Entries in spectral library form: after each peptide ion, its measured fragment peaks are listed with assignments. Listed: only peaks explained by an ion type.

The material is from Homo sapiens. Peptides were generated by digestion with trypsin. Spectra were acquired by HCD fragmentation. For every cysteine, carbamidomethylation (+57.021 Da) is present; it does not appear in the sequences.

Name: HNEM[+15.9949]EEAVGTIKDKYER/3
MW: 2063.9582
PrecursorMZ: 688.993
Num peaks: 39
110.072 39 immonium H
175.120 12 y1
215.139 5 internal TI
228.134 4 internal AVG
235.081 2 b2-NH3
252.109 15 b2
381.149 2 b3
393.640 2 b6++
419.725 7 y6++
429.156 2 b7++
467.223 3 y3
476.270 4 y7++
507.198 2 b9++
526.791 2 y8++
555.303 10 y9++
595.321 12 y4
604.838 6 y10++
640.357 5 y11++
657.228 2 b5
667.661 100 precursor-CH4SO+++
682.991 33 precursor-H2O+++
704.881 2 y12++
710.345 13 y5
735.832 9 b13++
786.270 4 b6
810.911 2 y14-CH4SO++
838.443 16 y6
842.916 6 y14++
857.310 11 b7
875.434 6 y15-CH4SO++
907.437 10 y15++
932.461 14 y16-CH4SO++
945.929 2 b16++
951.515 4 y7
955.449 2 y16-H2O++
956.388 2 b8
964.457 16 y16++
1096.426 4 b10-H2O
1109.587 10 y9
Confidence: 99%